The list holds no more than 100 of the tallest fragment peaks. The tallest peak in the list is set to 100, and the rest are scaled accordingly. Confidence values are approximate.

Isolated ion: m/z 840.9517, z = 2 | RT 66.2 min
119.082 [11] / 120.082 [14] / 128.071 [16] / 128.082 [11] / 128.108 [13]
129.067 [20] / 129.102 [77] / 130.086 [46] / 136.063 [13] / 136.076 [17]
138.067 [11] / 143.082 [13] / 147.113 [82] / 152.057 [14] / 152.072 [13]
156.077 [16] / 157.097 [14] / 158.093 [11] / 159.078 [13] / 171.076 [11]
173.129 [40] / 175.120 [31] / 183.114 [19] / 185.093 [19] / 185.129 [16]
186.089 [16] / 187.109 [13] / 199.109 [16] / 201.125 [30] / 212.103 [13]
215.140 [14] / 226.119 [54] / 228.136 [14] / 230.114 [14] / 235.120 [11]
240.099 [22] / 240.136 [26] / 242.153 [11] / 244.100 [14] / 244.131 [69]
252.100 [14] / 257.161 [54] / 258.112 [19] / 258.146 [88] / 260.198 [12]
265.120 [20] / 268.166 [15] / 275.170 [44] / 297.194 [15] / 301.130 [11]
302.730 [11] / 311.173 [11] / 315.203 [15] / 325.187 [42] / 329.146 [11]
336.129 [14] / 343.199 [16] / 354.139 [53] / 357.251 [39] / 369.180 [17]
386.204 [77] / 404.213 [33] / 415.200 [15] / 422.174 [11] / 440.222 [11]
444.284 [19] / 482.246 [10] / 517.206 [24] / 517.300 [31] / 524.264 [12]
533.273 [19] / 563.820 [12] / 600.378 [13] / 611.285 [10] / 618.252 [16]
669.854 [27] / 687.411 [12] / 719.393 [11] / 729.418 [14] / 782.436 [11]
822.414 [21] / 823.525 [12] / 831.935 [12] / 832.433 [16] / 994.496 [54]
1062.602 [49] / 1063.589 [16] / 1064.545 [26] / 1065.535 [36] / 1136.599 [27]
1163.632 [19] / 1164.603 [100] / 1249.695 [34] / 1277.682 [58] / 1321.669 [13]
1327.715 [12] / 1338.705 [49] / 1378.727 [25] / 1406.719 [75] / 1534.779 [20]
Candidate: AATVPDRAPDAVIEQK 99%
Modifications: none
Chemical formula: C72H121N21O25
Mass error: +2.7 ppm
Bond coverage: 10 of 15
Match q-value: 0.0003
From protein: MaoC-like domain-containing protein (maoc-1, Q19058)
Protein positions: 156-171
Taxon: Caenorhabditis elegans
Observed mass: 1679.889 Da
Order not fixed by the main ion series: P5-D6, R7-D10
Annotated peaks: {"y1 +K": 147.113, "y2 +Q": 275.170, "y3 +E": 404.213, "y4 +I": 517.300, "y6 +AV": 687.411, "y10²⁺": 563.820, "y12 +PD": 1338.705, "y12²⁺": 669.854, "y13²⁺ +V": 719.393, "b2 +AA": 143.082, "b3 +T": 244.131, "b4 +V": 343.199, "b10": 994.496, "b11 +A": 1065.535, "b11²⁺": 533.273, "b12 +V": 1164.603, "b13 +I": 1277.682, "b14 +E": 1406.719, "b15 +Q": 1534.779, "y1-H2O": 129.102, "y1-NH3": 130.086, "y2-H2O": 257.161, "y2-NH3": 258.146, "y3-H2O": 386.204, "y12-NH3": 1321.669, "b3-H2O": 226.119, "b4-H2O": 325.187, "b11-H2O²⁺": 524.264, "a4": 315.203, "a13": 1249.695, "p-H2O²⁺": 831.935, "p-NH3²⁺": 832.433, "internal TV-CO": 173.129, "internal TV-H2O": 183.114, "internal TV": 201.125, "internal EQ-CO": 230.114, "internal EQ-H2O": 240.099, "internal EQ": 258.112}

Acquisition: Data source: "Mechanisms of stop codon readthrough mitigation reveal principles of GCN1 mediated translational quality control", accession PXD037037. Organisms in this study: Caenorhabditis elegans and Homo sapiens. Proteolysis: trypsin. Fragmentation was carried out by HCD, with Q Exactive HF as the instrument.